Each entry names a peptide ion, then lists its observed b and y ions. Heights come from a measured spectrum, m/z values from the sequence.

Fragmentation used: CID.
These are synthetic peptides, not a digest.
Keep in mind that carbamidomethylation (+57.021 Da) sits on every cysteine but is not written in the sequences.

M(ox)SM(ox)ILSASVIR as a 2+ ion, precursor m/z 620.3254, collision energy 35
[503.29,1.000] [y9(2+)]
[858.54,0.270] [y8]
[1005.58,0.120] [y9]
[288.20,0.110] [y2]
[1065.53,0.090] [b10]
[495.19,0.060] [b4]
[952.45,0.050] [b9]
[382.11,0.030] [b3]
[175.12,0.020] [y1]
[235.07,0.020] [b2]
[608.28,0.010] [b5]

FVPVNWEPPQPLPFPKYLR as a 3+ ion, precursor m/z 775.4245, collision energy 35
[1039.56,1.000] [y17(2+)]
[726.92,0.933] [y12(2+)]
[941.50,0.333] [y15(2+)]
[791.44,0.267] [y13(2+)]
[884.48,0.267] [y14(2+)]
[872.43,0.133] [b7]
[743.39,0.067] [b6]

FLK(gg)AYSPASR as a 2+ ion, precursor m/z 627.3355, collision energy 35
[751.37,1.000] [y7]
[497.26,0.920] [y8(2+)]
[503.30,0.740] [b3]
[680.34,0.580] [y6]
[517.27,0.460] [y5]
[430.24,0.300] [y4]
[574.33,0.300] [b4]
[737.40,0.260] [b5]
[993.51,0.160] [y8]
[824.43,0.150] [b6]
[553.80,0.120] [y9(2+)]
[540.28,0.050] [b9(2+)]
[261.16,0.040] [b2]
[262.15,0.020] [y2]
[496.76,0.020] [b8(2+)]
[992.52,0.020] [b8]
[1079.55,0.020] [b9]

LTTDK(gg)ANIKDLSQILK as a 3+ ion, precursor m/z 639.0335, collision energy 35
[850.98,1.000] [y14(2+)]
[800.46,0.470] [y13(2+)]
[901.50,0.460] [y15(2+)]
[742.94,0.380] [y12(2+)]
[621.87,0.300] [y11(2+)]
[744.39,0.180] [b6]
[816.48,0.150] [y7]
[215.14,0.090] [b2]
[529.33,0.090] [y9(2+)]
[472.79,0.080] [y8(2+)]
[858.43,0.080] [b7]
[550.31,0.070] [b9(2+)]
[586.36,0.070] [y10(2+)]
[588.37,0.070] [y5]
[607.82,0.060] [b10(2+)]
[701.46,0.060] [y6]
[771.91,0.060] [b13(2+)]
[884.99,0.060] [b15(2+)]
[373.28,0.050] [y3]
[187.14,0.040] [y3(2+)]
[828.45,0.040] [b14(2+)]
[944.58,0.040] [y8]
[971.52,0.040] [b8]
[431.21,0.030] [b4]
[260.20,0.020] [y2]
[429.72,0.020] [b7(2+)]
[486.26,0.020] [b8(2+)]
[501.34,0.020] [y4]
[664.36,0.020] [b11(2+)]
[673.35,0.020] [b5]
[707.88,0.020] [b12(2+)]

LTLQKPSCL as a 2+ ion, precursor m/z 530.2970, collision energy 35
[845.45,1.000] [y7]
[423.23,0.910] [y7(2+)]
[732.37,0.570] [y6]
[215.14,0.450] [b2]
[604.31,0.410] [y5]
[476.22,0.320] [y4]
[456.28,0.260] [b4]
[328.22,0.200] [b3]
[584.38,0.150] [b5]
[464.75,0.110] [b8(2+)]
[473.75,0.060] [y8(2+)]
[292.13,0.030] [y2]
[768.46,0.030] [b7]
[928.49,0.030] [b8]
[366.69,0.010] [y6(2+)]
[384.73,0.010] [b7(2+)]

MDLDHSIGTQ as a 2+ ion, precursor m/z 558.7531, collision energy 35
[812.36,1.000] [b7]
[970.43,0.952] [b9]
[870.43,0.428] [y8]
[305.15,0.333] [y3]
[869.38,0.286] [b8]
[247.07,0.143] [b2]
[248.12,0.143] [y2]
[435.72,0.143] [y8(2+)]
[485.72,0.143] [b9(2+)]
[757.35,0.143] [y7]
[985.46,0.143] [y9]
[360.16,0.095] [b3]
[418.23,0.095] [y4]
[475.19,0.095] [b4]
[505.26,0.095] [y5]
[612.24,0.095] [b5]
[642.32,0.095] [y6]
[699.28,0.095] [b6]

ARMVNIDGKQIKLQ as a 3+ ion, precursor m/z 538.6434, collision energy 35
[734.43,1.000] [b13(2+)]
[800.41,1.000] [b7]
[407.76,0.900] [y7(2+)]
[677.88,0.430] [b12(2+)]
[629.40,0.400] [y5]
[501.34,0.290] [y4]
[572.30,0.230] [b5]
[685.38,0.220] [b6]
[613.84,0.210] [b11(2+)]
[557.30,0.160] [b10(2+)]
[857.43,0.160] [b8]
[260.16,0.140] [y2]
[388.26,0.140] [y3]
[458.25,0.110] [b4]
[465.27,0.110] [y8(2+)]
[985.52,0.110] [b9]
[493.27,0.090] [b9(2+)]
[693.89,0.070] [y12(2+)]
[814.51,0.070] [y7]
[379.25,0.060] [y6(2+)]
[929.54,0.050] [y8]
[228.15,0.030] [b2]
[343.19,0.030] [b6(2+)]
[400.71,0.030] [b7(2+)]
[521.82,0.030] [y9(2+)]
[315.20,0.020] [y5(2+)]
[359.19,0.020] [b3]
[429.22,0.020] [b8(2+)]
[628.37,0.020] [y11(2+)]
[757.49,0.020] [y6]
[286.65,0.010] [b5(2+)]
[1113.58,0.010] [b10]

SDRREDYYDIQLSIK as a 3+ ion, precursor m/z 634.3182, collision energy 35
[380.17,1.000] [b6(2+)]
[721.32,0.637] [b11(2+)]
[600.75,0.582] [b9(2+)]
[821.38,0.564] [b13(2+)]
[657.29,0.364] [b10(2+)]
[701.46,0.364] [y6]
[877.92,0.309] [b14(2+)]
[543.24,0.291] [b8(2+)]
[1142.61,0.291] [y9]
[777.86,0.236] [b12(2+)]
[759.34,0.164] [b6]
[571.81,0.146] [y9(2+)]
[816.48,0.109] [y7]
[460.31,0.091] [y4]
[461.70,0.091] [b7(2+)]
[588.37,0.091] [y5]
[260.20,0.073] [y2]
[347.23,0.073] [y3]
[515.27,0.073] [b4]
[258.14,0.055] [b4(2+)]
[322.66,0.055] [b5(2+)]
[644.31,0.055] [b5]
[693.84,0.055] [y11(2+)]
[771.89,0.055] [y12(2+)]
[979.55,0.055] [y8]
[359.17,0.036] [b3]
[490.28,0.036] [y8(2+)]
[849.94,0.036] [y13(2+)]
[922.40,0.036] [b7]
[1200.49,0.036] [b9]
[351.23,0.018] [y6(2+)]
[408.74,0.018] [y7(2+)]
[907.46,0.018] [y14(2+)]
[1085.46,0.018] [b8]
[1257.64,0.018] [y10]

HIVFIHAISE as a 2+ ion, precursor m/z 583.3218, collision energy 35
[409.74,1.000] [b7(2+)]
[466.28,0.680] [b8(2+)]
[509.80,0.560] [b9(2+)]
[374.22,0.350] [b6(2+)]
[915.49,0.340] [y8]
[251.15,0.150] [b2]
[818.47,0.120] [b7]
[747.43,0.100] [b6]
[931.55,0.100] [b8]
[556.27,0.090] [y5]
[610.37,0.090] [b5]
[235.09,0.080] [y2]
[816.43,0.070] [y7]
[497.29,0.050] [b4]
[1018.58,0.050] [b9]
[1028.58,0.050] [y9]
[348.18,0.030] [y3]
[350.22,0.030] [b3]
[419.21,0.030] [y4]
[669.36,0.030] [y6]

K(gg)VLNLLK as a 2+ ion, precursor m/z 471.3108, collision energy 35
[600.41,1.000] [y5]
[795.51,0.330] [b6]
[342.21,0.270] [b2]
[487.32,0.210] [y4]
[682.42,0.170] [b5]
[455.30,0.160] [b3]
[260.20,0.130] [y2]
[699.48,0.110] [y6]
[373.28,0.100] [y3]
[147.11,0.090] [y1]
[569.34,0.050] [b4]
[285.17,0.030] [b4(2+)]
[341.72,0.030] [b5(2+)]

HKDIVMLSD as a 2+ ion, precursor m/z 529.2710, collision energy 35
[837.47,1.000] [b7]
[419.24,0.910] [b7(2+)]
[462.75,0.750] [b8(2+)]
[724.38,0.660] [b6]
[593.34,0.500] [b5]
[221.08,0.470] [y2]
[381.19,0.400] [b3]
[494.27,0.300] [b4]
[465.20,0.250] [y4]
[334.16,0.190] [y3]
[564.27,0.110] [y5]
[920.48,0.050] [y8]
[247.64,0.040] [b4(2+)]
[266.16,0.040] [b2]
[362.69,0.040] [b6(2+)]
[297.17,0.030] [b5(2+)]
[677.35,0.030] [y6]
[792.38,0.030] [y7]
[460.74,0.020] [y8(2+)]
[924.50,0.020] [b8]

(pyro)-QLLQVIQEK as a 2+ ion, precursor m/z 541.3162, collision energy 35
[616.37,1.000] [y5]
[517.30,0.830] [y4]
[404.21,0.780] [y3]
[565.33,0.720] [b5]
[678.42,0.710] [b6]
[466.27,0.610] [b4]
[429.26,0.310] [y7(2+)]
[338.21,0.260] [b3]
[744.43,0.240] [y6]
[276.16,0.120] [y2]
[935.52,0.110] [b8]
[372.72,0.080] [y6(2+)]
[806.48,0.050] [b7]
[485.80,0.020] [y8(2+)]
[225.12,0.010] [b2]
[259.15,0.010] [y4(2+)]
[857.51,0.010] [y7]

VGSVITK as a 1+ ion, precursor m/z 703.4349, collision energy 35
[361.24,1.000] [y3]
[456.28,0.680] [b5]
[343.20,0.546] [b4]
[248.16,0.485] [y2]
[557.33,0.412] [b6]
[547.34,0.351] [y5]
[244.13,0.247] [b3]
[460.31,0.227] [y4]
[604.37,0.217] [y6]

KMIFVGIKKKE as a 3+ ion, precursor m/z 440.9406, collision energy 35
[596.86,1.000] [y10(2+)]
[531.34,0.750] [y9(2+)]
[587.38,0.220] [b10(2+)]
[523.33,0.170] [b9(2+)]
[532.35,0.170] [y4]
[474.80,0.110] [y8(2+)]
[702.45,0.090] [y6]
[401.26,0.070] [y7(2+)]
[351.73,0.060] [y6(2+)]
[276.16,0.050] [y2]
[404.25,0.050] [y3]
[801.52,0.050] [y7]
[148.06,0.040] [y1]
[520.30,0.030] [b4]
[676.39,0.030] [b6]
[917.56,0.030] [b8]
[948.59,0.030] [y8]
[266.68,0.020] [y4(2+)]
[323.22,0.020] [y5(2+)]
[373.23,0.020] [b3]
[619.36,0.020] [b5]
[645.43,0.020] [y5]
[130.57,0.010] [b2(2+)]
[395.24,0.010] [b7(2+)]
[459.29,0.010] [b8(2+)]
[789.47,0.010] [b7]